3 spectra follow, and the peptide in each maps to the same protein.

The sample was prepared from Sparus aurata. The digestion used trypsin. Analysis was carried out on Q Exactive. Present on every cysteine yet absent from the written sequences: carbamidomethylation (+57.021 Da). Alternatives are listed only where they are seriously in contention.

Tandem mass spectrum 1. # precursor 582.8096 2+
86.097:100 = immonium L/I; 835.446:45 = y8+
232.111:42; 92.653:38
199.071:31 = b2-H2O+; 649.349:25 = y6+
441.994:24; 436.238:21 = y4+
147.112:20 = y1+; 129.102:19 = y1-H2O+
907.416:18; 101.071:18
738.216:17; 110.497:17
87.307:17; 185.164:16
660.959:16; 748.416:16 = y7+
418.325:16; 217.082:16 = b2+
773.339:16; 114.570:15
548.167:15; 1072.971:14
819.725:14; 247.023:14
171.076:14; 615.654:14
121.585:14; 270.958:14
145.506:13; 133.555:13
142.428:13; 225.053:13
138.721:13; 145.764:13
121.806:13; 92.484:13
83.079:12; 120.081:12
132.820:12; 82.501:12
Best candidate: ESISVNVSTTK
Reliability: 99%

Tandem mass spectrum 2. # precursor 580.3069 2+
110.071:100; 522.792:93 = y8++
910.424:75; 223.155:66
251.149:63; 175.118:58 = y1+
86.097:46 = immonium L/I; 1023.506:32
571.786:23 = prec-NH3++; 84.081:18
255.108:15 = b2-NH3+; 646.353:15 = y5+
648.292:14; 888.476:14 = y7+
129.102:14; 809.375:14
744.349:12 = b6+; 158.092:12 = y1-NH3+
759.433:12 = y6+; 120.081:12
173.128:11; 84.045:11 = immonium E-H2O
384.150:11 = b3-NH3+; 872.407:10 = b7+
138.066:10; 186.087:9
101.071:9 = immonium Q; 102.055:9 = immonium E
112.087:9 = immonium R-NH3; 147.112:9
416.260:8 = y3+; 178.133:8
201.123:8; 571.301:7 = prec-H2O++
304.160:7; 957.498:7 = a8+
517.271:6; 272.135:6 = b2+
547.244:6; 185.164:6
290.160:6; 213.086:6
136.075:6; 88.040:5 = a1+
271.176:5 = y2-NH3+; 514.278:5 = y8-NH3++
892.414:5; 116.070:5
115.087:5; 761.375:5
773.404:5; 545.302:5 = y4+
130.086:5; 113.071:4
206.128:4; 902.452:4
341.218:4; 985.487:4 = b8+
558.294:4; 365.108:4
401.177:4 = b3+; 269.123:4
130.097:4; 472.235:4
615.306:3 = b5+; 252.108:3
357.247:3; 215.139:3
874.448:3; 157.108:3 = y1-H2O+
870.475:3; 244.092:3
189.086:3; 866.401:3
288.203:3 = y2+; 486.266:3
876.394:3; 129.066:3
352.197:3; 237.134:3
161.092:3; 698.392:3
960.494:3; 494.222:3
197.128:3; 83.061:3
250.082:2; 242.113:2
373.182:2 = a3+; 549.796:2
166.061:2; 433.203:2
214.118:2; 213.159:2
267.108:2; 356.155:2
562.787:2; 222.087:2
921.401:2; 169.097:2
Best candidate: DREITEQIR
Reliability: 99%
Probable second peptide in the scan: HLTYENVER, charge 2, m/z 580.79; its peaks: 251.149 b2+, 304.160 y2+, 352.197 b3+, 517.271 y4+, 809.375 y6+, 910.424 y7+, 1023.506 y8+

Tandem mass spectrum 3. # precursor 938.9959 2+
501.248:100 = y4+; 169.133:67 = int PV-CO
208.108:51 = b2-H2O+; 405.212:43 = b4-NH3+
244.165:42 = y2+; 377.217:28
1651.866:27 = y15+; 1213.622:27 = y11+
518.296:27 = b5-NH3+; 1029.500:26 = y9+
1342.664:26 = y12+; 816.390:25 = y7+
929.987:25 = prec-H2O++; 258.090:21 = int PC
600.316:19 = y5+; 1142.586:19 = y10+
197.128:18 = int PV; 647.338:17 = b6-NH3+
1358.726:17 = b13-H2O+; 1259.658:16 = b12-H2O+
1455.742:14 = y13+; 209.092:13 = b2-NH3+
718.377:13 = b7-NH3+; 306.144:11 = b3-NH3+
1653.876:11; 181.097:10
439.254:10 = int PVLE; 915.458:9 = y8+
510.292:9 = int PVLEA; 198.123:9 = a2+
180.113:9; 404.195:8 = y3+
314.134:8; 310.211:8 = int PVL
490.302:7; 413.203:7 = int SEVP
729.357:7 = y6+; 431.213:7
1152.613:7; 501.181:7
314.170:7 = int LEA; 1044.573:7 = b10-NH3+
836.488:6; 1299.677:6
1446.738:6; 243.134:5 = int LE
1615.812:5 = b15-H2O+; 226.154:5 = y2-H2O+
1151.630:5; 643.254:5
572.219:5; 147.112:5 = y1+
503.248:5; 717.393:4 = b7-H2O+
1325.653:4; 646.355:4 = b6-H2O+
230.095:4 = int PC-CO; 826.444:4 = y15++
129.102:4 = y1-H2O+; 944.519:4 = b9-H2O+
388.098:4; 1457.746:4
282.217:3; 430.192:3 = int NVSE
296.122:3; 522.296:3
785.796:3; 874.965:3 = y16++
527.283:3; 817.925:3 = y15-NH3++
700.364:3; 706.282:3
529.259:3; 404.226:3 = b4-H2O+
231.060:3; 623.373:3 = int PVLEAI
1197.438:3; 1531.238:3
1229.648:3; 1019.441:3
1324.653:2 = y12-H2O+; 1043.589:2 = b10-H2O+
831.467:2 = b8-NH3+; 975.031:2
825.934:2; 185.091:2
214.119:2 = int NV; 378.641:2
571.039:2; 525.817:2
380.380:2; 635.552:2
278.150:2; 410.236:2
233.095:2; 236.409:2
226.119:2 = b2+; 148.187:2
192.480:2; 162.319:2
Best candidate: QPPVLEAINVSEVPCPK
Reliability: 99%

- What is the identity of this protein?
  Uncharacterized LOC115571939 (LOC115571939, A0A671WYR0).

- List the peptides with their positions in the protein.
  ESISVNVSTTK (695-705), DREITEQIR (845-853), QPPVLEAINVSEVPCPK (913-929).

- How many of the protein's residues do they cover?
  A total of 37 of 1270 residues (3%).